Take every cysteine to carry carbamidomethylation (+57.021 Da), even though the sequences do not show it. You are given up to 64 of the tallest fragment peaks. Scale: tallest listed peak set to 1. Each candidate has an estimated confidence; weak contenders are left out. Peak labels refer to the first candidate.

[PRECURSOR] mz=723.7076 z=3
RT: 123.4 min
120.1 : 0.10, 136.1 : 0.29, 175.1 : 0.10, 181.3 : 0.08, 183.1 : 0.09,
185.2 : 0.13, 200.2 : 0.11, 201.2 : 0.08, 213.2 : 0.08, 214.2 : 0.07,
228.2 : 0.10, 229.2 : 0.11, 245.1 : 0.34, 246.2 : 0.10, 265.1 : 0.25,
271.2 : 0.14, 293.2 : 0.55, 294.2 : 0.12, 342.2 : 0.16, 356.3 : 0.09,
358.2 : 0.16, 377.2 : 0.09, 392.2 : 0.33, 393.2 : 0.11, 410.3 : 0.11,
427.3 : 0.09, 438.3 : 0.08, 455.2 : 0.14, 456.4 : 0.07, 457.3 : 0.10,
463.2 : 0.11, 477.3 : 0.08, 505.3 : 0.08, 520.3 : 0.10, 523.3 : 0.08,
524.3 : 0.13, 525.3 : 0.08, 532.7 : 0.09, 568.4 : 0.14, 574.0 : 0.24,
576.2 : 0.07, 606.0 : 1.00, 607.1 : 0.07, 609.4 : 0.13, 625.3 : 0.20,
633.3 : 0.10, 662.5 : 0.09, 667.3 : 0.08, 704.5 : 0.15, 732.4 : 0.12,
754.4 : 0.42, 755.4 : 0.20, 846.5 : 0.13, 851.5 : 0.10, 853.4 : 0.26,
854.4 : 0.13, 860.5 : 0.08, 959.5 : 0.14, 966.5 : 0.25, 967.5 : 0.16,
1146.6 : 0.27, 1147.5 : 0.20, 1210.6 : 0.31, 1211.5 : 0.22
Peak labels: 175.1 -> y1; 377.2 -> y3; 524.3 -> y4; 625.3 -> y5; 754.4 -> y6; 853.4 -> y7; 427.3 -> y7++; 966.5 -> y8; 1210.6 -> y10; 606.0 -> y10++; 662.5 -> y11++; 293.2 -> b2; 392.2 -> b3; 505.3 -> b4; 576.2 -> b5; 633.3 -> b6; 732.4 -> b7; 846.5 -> b8; 959.5 -> b9; 265.1 -> a2; 477.3 -> a4; 120.1 -> imm(F); 136.1 -> imm(Y); 393.2 -> b3 isotope; 755.4 -> y6 isotope; 854.4 -> y7 isotope; 967.5 -> y8 isotope; 1211.5 -> y10 isotope
Possible identities:
* YEVIAGVNIPM[Oxidation]LVETFMAR 0.99
Precursor error: -0.0 ppm | Matched intensity: 58% | Cleavages seen: 15 of 18 | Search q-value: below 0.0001

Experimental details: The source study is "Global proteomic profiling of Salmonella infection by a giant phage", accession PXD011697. Cells pelleted, boiled in SDS buffer, separated on 12% SDS-PAGE, each lane cut into six slices, reduced (TCEP), alkylated (iodoacetamide), trypsin digested in gel; HPLC-ESI-MS/MS on Orbitrap Fusion Lumos. Sample conditions: organism: Salmonella enterica serovar Typhimurium; material: cells; medium: M9CA medium with glucose. Digest: trypsin. Data acquired on Orbitrap Fusion Lumos. The fragment scans are low resolution (about ±0.5 m/z).